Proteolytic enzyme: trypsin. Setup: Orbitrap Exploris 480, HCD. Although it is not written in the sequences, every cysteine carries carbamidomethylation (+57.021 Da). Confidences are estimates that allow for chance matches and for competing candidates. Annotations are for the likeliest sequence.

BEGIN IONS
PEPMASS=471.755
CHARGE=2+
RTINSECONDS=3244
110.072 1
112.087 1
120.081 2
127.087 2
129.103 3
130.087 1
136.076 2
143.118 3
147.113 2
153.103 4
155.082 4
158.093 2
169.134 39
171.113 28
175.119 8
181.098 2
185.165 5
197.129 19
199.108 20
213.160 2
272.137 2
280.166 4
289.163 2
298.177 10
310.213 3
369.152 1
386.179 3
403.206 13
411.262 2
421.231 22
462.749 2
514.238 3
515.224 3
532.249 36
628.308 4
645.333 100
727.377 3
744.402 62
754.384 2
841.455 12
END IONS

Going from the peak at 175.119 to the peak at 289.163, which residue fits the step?
gap=114.044; residue=asparagine (N); residue mass=114.043

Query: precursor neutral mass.
The m/z less the proton mass (1.00728), all multiplied by 2, is 941.495 Da.

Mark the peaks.
175.119 y(1); 289.163 y(2); 403.206 y(3); 532.249 y(4); 645.333 y(5); 744.402 y(6); 841.455 y(7); 421.231 y(7)^2; 199.108 b(2); 298.177 b(3); 411.262 b(4); 158.093 y(1)-17; 272.137 y(2)-17; 386.179 y(3)-17; 514.238 y(4)-18; 515.224 y(4)-17; 628.308 y(5)-17; 727.377 y(6)-17; 181.098 b(2)-18; 280.166 b(3)-18; 171.113 a(2); 462.749 precursor-18^2; 169.134 PV-28 internal; 185.165 VL-28 internal; 197.129 PV internal; 213.160 VL internal; 310.213 PVL internal; 112.087 imm(R-17)

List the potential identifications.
{"TPVLENNR": "99%"}